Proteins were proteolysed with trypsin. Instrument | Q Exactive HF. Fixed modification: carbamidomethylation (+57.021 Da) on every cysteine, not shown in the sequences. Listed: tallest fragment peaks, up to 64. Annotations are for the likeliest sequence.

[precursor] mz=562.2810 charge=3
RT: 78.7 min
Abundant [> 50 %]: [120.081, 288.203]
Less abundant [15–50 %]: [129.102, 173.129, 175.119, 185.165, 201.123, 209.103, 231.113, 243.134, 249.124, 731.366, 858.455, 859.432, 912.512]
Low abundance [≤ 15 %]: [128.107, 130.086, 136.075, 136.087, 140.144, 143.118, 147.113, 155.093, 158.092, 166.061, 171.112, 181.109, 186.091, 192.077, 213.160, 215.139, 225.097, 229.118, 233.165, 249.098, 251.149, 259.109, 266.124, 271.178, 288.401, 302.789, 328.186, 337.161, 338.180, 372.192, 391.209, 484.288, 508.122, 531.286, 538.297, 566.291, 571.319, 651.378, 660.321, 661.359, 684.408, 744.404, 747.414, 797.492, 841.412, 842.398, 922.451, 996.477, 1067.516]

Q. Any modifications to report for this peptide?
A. No, nothing to report.

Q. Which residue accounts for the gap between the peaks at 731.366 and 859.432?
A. With a residue mass of 128.059, glutamine (Q) matches the gap of 128.066.

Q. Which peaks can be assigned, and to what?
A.
y1	175.119
y2	288.203
y4	531.286
y5	660.321
y6	731.366
y7	859.432
y8	996.477
y9	1067.516
y1-NH3	158.092
y2-NH3	271.178
y7-H2O	841.412
y7-NH3	842.398
b2-H2O	259.109
b3-H2O	372.192
a2	249.124
internal-VA-CO	143.118
internal-VA	171.112
internal-AH-CO	181.109
internal-EV-CO	201.123
internal-AH	209.103
internal-LE-CO	215.139
internal-EV	229.118
internal-LE	243.134
internal-HQ	266.124
internal-AHQ	337.161
immonium F	120.081

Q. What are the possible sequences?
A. EFLEVAHQAEQDLR
Conf.: 0.99
Probably co-isolated: VLDLISHISK (2+), giving y1 147.113, b2 213.160, b3 328.186, y4 484.288, y5 571.319, y8 912.512